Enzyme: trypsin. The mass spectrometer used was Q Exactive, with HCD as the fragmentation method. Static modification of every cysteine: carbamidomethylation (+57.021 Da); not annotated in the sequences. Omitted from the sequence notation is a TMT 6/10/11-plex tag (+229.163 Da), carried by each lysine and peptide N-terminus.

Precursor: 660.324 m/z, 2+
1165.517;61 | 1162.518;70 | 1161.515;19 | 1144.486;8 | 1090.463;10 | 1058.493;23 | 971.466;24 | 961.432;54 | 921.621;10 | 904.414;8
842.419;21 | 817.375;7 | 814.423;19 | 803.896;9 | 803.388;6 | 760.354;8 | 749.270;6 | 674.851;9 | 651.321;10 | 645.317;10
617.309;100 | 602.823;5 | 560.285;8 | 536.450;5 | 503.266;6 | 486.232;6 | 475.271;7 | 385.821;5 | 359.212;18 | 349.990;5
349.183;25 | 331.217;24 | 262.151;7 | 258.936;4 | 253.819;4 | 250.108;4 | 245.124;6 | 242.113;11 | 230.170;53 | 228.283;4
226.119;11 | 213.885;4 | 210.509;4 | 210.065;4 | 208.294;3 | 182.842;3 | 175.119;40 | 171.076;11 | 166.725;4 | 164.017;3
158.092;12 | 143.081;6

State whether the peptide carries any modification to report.
Nope.

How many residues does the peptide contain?
The peptide is 11 residues long.

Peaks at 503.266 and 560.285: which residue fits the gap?
Measured gap 57.019 versus residue mass 57.021: a match to glycine (G).

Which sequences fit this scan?
EGSGGPQESSR (confidence 99%)

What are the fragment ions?
ion	m/z
y1-NH3	158.092
y1	175.119
PQ internal	226.119
whole tag	230.170
y2-NH3	245.124
y2	262.151
a1	331.217
y3	349.183
b1	359.212
a3	475.271
b3	503.266
b4	560.285
b5	617.309
p-H2O^2	651.321
y7	760.354
a7	814.423
y8	817.375
b7	842.419
y9	904.414
y10	961.432
b8	971.466
b9	1058.493

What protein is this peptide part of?
Serine/threonine-protein kinase PAK 4 (PAK4, O96013), residues 165 to 175.

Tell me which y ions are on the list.
y1, y2, y3, y7, y8, y9 and y10.

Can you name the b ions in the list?
b1, b3, b4, b5, b7, b8 and b9.

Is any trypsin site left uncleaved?
There are none.